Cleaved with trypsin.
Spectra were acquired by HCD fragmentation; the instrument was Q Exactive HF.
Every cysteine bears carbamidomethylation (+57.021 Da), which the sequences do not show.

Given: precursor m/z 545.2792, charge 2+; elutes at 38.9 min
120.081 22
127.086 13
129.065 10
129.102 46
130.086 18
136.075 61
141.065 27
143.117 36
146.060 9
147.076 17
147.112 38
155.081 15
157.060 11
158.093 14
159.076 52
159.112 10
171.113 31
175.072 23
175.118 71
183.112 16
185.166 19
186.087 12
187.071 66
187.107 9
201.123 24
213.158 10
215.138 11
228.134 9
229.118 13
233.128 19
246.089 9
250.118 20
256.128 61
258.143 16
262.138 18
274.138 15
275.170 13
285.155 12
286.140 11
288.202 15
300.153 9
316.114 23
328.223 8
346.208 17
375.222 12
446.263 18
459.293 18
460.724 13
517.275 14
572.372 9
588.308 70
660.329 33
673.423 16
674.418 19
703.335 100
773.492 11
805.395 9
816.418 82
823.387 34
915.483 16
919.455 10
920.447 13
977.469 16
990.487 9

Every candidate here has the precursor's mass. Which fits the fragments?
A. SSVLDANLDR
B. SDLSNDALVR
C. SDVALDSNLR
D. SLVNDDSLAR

Best fit: A
The b and y ions that match come to 8 for A, 1 for B, 2 for C and 2 for D.

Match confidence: 99%
Annotated peaks: y6 703.335; y7 816.418; y1 175.118; y5 588.308; b3-H2O 256.128; b2 175.072; a2 147.076; y8 915.483; b3 274.138; y1-NH3 158.093; y4 517.275; b2-H2O 157.060; internal-LDA 300.153
Looks chimeric with: LGPYNEELR (2+, m/z 545.78): b2 171.113; y2 288.202; y5 660.329; y6 823.387; y7 920.447; y8 977.469